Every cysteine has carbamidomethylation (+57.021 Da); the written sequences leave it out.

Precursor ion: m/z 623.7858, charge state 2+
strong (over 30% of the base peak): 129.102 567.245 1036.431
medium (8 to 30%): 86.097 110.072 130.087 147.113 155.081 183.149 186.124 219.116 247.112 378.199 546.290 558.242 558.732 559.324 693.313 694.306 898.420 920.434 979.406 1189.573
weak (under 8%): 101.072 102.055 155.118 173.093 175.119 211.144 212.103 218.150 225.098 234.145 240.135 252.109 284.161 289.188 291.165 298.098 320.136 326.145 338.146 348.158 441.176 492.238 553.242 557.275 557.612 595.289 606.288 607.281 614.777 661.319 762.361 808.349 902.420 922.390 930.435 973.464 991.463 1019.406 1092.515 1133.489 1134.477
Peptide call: LPGGNN(+0.98)SNNSGSK
Confidence: 0.75
Could also be: LPGGNNSN(+0.98)NSGSK [0.10]; LPGGN(+0.98)NSNNSGSK [0.10]
From protein: Catenin delta-2 (Ctnnd2, O35927)
Fragment matches (first sequence): 86.10 [L/I immonium], 129.10 [y1-H2O], 130.09 [y1-NH3], 147.11 [y1], 155.08 [internal PG], 183.15 [a2], 211.14 [b2], 212.10 [internal PGG], 234.15 [y2], 291.17 [y3], 326.15 [internal PGGN], 378.20 [y4], 441.18 [internal PGGNN(+0.98)], 492.24 [y5], 558.24 [y12-H2O^2+], 558.73 [y12-NH3^2+], 567.25 [y12^2+], 606.29 [y6], 614.78 [parent-H2O^2+], 693.31 [y7], 808.35 [y8], 922.39 [y9], 979.41 [y10], 1019.41 [y11-NH3], 1036.43 [y11], 1133.49 [y12]

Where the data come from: Organism of origin: Mus musculus. The sample: material: whole brain; genotype: wild type (Grb2 fl/fl control). Digestion of the proteins employed trypsin. The fragmentation method was HCD, and the measurements were made on Q Exactive Plus.